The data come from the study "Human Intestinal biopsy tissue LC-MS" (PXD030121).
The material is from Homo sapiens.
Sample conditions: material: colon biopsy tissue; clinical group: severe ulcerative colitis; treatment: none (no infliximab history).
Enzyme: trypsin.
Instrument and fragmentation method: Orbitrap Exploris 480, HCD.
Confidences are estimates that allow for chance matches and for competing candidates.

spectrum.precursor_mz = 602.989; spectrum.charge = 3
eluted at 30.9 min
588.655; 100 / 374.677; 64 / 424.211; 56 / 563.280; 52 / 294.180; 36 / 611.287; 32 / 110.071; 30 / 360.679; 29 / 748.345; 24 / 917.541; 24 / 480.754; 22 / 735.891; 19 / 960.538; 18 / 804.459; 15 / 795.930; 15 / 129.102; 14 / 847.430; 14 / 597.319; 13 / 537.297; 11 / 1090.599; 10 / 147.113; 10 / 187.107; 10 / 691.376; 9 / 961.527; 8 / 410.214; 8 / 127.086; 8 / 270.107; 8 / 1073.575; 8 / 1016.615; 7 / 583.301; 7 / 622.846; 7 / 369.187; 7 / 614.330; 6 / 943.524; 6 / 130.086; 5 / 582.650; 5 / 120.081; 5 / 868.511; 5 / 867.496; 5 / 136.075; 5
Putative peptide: RPDNQHVILK(carb)PGDFK 85%
Modified residues: carbamylation on K10; Theoretical neutral mass: 1805.9537 Da; Matched intensity: 59%; Protein's organism: Homo sapiens; Observed mass: 1805.945 Da; Residues the ladder does not order: R1-D3, N4-Q5, P11-D13
Peak annotations: 110.071 [imm H] | 120.081 [imm F] | 129.102 [y1-H2O+] | 130.086 [y1-NH3+] | 147.113 [y1+] | 270.107 [PGD internal] | 294.180 [y2+] | 369.187 [b3+] | 374.677 [b6++] | 424.211 [b7++] | 480.754 [b8++] | 537.297 [b9++] | 563.280 [y5+] | 597.319 [parent-NH3+++] | 611.287 [b5+] | 614.330 [b10-NH3++] | 622.846 [b10++] | 748.345 [b6+] | 943.524 [y8-NH3+] | 960.538 [y8+] | 1073.575 [b9+]